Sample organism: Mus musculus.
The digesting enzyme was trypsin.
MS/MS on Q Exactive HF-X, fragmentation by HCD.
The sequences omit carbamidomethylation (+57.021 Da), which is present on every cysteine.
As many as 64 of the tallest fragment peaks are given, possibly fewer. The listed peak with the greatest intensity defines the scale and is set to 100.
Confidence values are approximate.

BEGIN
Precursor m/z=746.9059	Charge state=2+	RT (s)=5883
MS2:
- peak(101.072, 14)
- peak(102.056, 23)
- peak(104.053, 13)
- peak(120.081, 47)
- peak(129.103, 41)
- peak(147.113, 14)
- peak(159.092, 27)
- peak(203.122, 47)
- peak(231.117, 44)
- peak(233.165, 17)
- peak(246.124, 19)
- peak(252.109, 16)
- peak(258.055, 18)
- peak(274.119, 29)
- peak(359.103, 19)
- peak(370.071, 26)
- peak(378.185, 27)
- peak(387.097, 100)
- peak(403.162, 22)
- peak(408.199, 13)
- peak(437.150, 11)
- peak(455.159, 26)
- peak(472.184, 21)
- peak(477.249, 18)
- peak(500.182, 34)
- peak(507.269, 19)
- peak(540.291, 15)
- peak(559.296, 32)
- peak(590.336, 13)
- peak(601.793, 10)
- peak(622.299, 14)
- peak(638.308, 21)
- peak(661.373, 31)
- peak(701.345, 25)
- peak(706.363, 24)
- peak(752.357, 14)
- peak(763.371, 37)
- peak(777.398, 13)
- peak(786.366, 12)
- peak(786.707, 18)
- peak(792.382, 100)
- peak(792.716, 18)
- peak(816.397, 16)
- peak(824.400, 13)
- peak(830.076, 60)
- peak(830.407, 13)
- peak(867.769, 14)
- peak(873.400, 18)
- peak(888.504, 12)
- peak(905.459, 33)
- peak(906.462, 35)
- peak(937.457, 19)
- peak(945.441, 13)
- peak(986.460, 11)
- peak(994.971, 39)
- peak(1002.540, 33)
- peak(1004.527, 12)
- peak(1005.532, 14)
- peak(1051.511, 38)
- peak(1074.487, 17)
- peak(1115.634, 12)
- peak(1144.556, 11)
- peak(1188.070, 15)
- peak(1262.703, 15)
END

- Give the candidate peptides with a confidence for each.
  MVFINNIALAQMK
Conf.: 99%
Lower-ranked matches: none

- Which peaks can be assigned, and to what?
  203.122,a2
120.081,Imm-F
231.117,b2
129.103,y1-H2O
1002.540,y9
661.373,y6
378.185,b3
701.345,b6-H2O
477.249,y4
1262.703,y11
101.072,Imm-Q
147.113,y1
590.336,y5
104.053,Imm-M
1115.634,y10
888.504,y8
Looks chimeric with: NHGVVMPDANKENTLNQLVGAAFGAAGQR [z=4] - b2 252.109, b4 408.199, b5 507.269, y6 559.296, b6 638.308, y7 706.363, y8 777.398, y10 905.459, y11 1004.527